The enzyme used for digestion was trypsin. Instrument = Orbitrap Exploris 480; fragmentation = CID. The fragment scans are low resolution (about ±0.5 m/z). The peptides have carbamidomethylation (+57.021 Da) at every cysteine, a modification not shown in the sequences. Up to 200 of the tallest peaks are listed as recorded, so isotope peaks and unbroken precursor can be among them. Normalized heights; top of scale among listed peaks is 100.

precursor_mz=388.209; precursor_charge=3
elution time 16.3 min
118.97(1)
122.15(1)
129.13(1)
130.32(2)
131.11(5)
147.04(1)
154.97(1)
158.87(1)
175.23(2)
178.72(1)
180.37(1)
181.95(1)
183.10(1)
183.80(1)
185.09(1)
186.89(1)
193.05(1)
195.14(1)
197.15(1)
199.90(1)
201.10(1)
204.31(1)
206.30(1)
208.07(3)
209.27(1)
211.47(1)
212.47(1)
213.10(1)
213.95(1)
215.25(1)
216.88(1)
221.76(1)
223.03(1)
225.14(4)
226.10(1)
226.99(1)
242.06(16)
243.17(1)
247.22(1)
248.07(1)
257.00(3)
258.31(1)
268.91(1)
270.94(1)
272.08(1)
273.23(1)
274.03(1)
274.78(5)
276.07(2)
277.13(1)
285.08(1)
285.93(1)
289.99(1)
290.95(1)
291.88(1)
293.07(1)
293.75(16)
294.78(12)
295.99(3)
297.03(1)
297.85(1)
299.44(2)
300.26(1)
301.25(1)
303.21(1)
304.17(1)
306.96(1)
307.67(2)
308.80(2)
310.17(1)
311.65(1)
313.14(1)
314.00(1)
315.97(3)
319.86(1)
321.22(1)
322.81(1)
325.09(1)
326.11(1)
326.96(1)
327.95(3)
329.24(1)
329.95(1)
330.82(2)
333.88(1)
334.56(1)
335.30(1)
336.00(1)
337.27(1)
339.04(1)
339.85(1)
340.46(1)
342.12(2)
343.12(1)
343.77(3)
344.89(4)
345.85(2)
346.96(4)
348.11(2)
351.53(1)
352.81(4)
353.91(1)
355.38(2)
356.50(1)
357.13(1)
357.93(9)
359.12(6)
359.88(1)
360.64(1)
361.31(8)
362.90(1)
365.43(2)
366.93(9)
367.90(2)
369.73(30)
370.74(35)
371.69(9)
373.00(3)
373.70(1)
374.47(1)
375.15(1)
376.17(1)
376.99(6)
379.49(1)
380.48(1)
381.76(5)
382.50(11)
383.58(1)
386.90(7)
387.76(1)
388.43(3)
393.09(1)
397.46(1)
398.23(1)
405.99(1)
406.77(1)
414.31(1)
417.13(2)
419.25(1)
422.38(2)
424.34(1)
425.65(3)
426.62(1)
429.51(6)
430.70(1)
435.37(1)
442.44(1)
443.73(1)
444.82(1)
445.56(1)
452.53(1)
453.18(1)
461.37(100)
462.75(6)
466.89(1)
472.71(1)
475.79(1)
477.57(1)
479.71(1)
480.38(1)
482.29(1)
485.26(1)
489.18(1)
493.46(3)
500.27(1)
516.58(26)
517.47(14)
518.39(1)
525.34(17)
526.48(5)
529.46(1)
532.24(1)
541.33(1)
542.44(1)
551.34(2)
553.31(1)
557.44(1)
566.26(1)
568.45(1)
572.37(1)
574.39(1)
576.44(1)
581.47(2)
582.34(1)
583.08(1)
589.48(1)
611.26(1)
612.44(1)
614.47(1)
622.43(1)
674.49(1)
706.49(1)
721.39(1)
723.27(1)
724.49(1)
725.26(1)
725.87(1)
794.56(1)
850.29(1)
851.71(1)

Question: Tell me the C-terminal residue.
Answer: K = lysine.

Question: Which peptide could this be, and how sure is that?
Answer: LQAEVAEM(ox)KK, 0.99

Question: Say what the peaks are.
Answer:
m/z 225.14: b(2)-17
m/z 242.06: b(2)
m/z 361.31: y(6)^2
m/z 370.74: b(7)^2
m/z 382.50: precursor-18^3
m/z 425.65: y(7)^2
m/z 461.37: y(8)^2
m/z 516.58: y(9)-18^2 or y(9)-17^2
m/z 525.34: y(9)^2

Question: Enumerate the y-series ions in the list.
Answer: y6, y7, y8 and y9.

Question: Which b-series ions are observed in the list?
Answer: b2 and b7.